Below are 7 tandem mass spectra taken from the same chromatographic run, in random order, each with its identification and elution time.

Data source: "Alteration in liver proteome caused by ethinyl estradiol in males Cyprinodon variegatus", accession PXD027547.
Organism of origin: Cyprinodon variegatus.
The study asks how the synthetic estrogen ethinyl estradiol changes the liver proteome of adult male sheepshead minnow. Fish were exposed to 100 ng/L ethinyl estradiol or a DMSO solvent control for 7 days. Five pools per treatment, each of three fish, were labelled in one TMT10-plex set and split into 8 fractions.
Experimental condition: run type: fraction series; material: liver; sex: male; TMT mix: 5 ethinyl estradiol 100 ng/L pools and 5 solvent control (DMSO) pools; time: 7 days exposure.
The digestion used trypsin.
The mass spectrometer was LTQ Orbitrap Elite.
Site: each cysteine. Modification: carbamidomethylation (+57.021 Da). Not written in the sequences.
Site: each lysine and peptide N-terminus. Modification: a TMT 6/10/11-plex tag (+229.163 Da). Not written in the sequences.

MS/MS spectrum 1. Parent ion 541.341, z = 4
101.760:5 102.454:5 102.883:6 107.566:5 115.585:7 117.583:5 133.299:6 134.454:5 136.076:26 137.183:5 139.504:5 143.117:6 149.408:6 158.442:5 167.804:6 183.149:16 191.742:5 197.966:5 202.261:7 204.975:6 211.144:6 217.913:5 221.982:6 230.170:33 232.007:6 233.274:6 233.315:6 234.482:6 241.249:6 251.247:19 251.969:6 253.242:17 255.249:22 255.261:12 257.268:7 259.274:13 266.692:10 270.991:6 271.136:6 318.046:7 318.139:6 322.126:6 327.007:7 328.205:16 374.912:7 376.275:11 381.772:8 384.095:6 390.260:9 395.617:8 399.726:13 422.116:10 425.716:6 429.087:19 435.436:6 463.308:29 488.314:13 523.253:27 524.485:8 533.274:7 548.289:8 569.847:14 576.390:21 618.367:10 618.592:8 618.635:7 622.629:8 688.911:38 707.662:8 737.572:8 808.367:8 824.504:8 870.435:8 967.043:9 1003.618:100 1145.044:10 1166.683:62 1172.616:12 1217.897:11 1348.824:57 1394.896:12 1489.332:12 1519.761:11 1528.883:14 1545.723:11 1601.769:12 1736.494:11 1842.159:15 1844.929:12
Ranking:
1. DSTIKYPLPLISK (confidence 0.99)
Annotated peaks:
immonium Y: 136.076
intact tag: 230.170
y1: 376.275
y2: 463.308
b3: 533.274
y3: 576.390
b8^2: 688.911
b5: 1003.618
b6: 1166.683
tR = 131.3 min

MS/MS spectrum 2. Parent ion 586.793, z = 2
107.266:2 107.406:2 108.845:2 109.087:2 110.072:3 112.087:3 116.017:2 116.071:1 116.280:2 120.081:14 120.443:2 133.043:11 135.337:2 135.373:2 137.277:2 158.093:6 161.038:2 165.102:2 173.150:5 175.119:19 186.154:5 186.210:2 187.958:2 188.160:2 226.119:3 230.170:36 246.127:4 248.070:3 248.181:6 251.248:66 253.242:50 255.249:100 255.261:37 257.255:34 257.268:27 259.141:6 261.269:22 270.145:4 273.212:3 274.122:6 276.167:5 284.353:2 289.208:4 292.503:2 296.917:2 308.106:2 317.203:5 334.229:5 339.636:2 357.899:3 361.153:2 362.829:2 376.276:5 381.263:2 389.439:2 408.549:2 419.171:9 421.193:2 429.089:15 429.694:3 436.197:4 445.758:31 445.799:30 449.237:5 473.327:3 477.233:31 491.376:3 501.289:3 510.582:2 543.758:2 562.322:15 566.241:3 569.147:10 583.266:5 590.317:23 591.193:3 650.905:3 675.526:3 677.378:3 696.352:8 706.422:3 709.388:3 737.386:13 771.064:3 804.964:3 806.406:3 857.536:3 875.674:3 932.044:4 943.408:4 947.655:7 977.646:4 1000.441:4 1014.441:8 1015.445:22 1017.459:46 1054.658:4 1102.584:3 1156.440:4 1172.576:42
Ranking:
1. SCLFCTR (confidence 0.99)
Annotated peaks:
immonium R-17: 112.087
immonium F: 120.081
immonium C(cam): 133.043
y1-17: 158.093
y1: 175.119
intact tag: 230.170
y2-17: 259.141
y2: 276.167
a1: 289.208
b1: 317.203
y3-17: 419.171
y3: 436.197
a2: 449.237
b2: 477.233
a3: 562.322
y4-17: 566.241
y4: 583.266
b3: 590.317
y5: 696.352
a4: 709.388
b4: 737.386
p: 1172.576
tR = 83.4 min

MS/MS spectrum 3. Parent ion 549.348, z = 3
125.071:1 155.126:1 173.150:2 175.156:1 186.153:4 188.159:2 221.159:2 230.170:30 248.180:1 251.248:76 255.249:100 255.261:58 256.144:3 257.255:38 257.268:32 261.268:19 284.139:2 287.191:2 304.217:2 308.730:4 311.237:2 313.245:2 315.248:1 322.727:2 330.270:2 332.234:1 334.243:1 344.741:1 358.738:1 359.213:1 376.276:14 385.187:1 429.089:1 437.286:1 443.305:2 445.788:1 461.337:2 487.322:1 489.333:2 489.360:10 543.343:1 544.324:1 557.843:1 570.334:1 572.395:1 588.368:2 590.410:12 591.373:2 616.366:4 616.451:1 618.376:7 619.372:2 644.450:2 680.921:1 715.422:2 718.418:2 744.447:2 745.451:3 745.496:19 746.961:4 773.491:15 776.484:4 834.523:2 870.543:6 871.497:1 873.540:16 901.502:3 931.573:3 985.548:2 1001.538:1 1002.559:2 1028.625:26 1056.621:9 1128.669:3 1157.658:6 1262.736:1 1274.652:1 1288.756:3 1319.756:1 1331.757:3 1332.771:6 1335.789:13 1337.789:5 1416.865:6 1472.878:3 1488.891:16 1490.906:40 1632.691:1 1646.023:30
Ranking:
1. GKEPWTLK (confidence 0.99)
Annotated peaks:
intact tag: 230.170
b1: 287.191
b2^2: 322.727
y1: 376.276
y2: 489.360
p-18^3: 543.343
b6-18^2: 570.334
y3-18: 572.395
y3: 590.410
a2: 616.451
b2: 644.450
a3: 745.496
b3: 773.491
y4: 776.484
b4: 870.543
y5: 873.540
y6-17: 985.548
a5: 1028.625
b5: 1056.621
p: 1646.023
tR = 94.3 min

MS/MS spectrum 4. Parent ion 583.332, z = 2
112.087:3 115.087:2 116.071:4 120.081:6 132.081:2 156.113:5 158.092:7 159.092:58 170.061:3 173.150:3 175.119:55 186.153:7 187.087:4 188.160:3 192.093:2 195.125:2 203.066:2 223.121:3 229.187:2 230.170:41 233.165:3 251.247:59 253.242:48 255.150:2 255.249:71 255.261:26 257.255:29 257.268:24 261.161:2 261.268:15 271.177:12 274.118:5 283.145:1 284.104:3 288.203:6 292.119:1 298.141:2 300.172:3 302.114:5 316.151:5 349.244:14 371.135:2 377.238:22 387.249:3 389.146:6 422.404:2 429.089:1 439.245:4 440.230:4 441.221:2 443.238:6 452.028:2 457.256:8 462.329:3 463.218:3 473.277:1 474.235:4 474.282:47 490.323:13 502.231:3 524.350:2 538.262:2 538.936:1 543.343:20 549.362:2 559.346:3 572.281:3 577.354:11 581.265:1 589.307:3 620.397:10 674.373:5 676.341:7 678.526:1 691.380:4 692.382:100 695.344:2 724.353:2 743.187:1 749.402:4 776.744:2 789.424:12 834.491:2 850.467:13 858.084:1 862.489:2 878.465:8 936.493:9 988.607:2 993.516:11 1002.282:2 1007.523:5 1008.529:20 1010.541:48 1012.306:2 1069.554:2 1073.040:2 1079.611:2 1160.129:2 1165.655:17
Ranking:
1. FLSDWIR (confidence 0.99)
Annotated peaks:
immonium R-17: 112.087
immonium F: 120.081
y1-17: 158.092
immonium W: 159.092
y1: 175.119
intact tag: 230.170
y2-17: 271.177
y2: 288.203
int(LSD-18): 298.141
int(LSD): 316.151
a1: 349.244
int(SDW-18): 371.135
b1: 377.238
int(SDW): 389.146
y3-17: 457.256
a2: 462.329
y3: 474.282
b2: 490.323
int(LSDW): 502.231
a3: 549.362
b3-18: 559.346
y4-17: 572.281
b3: 577.354
y4: 589.307
b4-18: 674.373
y5: 676.341
b4: 692.382
y6: 789.424
a5: 850.467
b5: 878.465
p: 1165.655
tR = 149.9 min

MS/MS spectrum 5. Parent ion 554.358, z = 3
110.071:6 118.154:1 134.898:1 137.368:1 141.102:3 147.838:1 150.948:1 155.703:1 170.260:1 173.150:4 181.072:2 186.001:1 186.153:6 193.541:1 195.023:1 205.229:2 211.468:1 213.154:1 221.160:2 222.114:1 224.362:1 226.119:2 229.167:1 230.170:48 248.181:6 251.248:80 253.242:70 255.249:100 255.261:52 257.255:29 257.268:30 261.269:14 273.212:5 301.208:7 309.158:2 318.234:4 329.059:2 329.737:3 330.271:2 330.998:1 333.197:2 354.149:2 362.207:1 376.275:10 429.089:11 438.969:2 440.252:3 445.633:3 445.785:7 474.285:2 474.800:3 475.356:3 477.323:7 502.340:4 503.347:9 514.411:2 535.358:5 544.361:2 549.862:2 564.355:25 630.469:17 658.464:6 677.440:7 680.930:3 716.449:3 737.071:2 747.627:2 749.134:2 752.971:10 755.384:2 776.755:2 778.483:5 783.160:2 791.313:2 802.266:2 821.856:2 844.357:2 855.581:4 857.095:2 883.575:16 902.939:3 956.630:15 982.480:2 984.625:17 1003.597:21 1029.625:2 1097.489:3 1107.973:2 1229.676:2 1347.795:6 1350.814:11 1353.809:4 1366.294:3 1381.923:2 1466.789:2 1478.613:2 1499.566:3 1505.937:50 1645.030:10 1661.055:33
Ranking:
1. AKPQTISTK (confidence 0.99)
Annotated peaks:
intact tag: 230.170
a1: 273.212
b1: 301.208
b2^2: 329.737
y1: 376.275
y2: 477.323
y3: 564.355
a2: 630.469
b2: 658.464
y4: 677.440
y8^2: 680.930
y5: 778.483
a4: 855.581
b4: 883.575
a5: 956.630
b5: 984.625
y7: 1003.597
p: 1661.055
tR = 61.0 min

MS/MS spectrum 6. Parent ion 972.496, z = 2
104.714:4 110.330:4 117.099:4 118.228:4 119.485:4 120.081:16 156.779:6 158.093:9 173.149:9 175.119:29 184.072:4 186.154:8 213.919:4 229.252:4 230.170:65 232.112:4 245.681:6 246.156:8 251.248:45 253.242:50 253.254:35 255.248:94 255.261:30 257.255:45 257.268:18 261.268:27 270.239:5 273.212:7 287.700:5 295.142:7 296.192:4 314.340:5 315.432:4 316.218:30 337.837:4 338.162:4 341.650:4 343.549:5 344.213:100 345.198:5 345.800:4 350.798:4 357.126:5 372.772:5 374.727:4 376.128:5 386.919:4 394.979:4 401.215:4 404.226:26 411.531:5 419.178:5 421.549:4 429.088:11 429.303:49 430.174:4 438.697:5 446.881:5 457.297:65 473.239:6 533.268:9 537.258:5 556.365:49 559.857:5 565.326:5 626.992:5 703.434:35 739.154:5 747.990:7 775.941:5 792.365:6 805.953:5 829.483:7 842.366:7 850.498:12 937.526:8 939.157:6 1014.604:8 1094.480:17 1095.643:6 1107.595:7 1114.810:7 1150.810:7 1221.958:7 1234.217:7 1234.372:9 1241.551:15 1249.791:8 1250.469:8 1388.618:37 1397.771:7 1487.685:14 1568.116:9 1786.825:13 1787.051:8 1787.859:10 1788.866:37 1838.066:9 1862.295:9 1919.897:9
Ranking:
1. NIVFFSTNCVEGTAR (confidence 0.99)
Annotated peaks:
immonium F: 120.081
y1-17: 158.093
y1: 175.119
intact tag: 230.170
y2: 246.156
a1: 316.218
b1: 344.213
int(TNC): 376.128
y4: 404.226
a2: 429.303
b2: 457.297
y5: 533.268
b3: 556.365
b4: 703.434
y7: 792.365
b5: 850.498
b6: 937.526
y10: 1094.480
y11: 1241.551
y12: 1388.618
y13: 1487.685
tR = 130.6 min

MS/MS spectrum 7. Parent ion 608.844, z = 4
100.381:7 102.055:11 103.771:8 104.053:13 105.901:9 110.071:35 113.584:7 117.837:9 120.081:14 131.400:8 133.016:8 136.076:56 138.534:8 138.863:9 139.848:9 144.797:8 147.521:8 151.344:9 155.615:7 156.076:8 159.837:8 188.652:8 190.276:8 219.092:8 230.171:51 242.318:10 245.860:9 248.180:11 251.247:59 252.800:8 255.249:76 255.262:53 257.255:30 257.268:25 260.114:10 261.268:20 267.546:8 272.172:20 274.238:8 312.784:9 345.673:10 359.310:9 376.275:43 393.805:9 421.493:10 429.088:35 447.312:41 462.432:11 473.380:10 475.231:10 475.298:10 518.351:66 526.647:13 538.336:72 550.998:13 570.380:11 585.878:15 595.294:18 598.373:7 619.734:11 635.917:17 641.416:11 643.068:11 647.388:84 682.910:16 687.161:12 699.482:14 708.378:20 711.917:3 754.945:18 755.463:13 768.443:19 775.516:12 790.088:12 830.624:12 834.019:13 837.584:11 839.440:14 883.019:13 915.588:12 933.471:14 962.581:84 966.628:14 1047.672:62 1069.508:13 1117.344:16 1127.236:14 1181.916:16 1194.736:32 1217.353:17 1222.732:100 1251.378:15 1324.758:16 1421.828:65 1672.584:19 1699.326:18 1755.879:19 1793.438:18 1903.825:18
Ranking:
1. KFNNLFAAGNYSEAAK (confidence 0.99)
Annotated peaks:
immonium E: 102.055
immonium F: 120.081
immonium Y: 136.076
intact tag: 230.171
y1: 376.275
y2: 447.312
y3: 518.351
b5^2: 538.336
y4: 647.388
b8^2: 682.910
b10^2: 768.443
b4: 962.581
a6: 1194.736
b6: 1222.732
b9: 1421.828
Probable second peptide in the scan: LINANMMVLGHEPR, charge 3, m/z 608.67; its peaks: y2 272.172, b3 570.380, y5 595.294, b4 641.416, y6 708.378, b5 755.463
tR = 117.3 min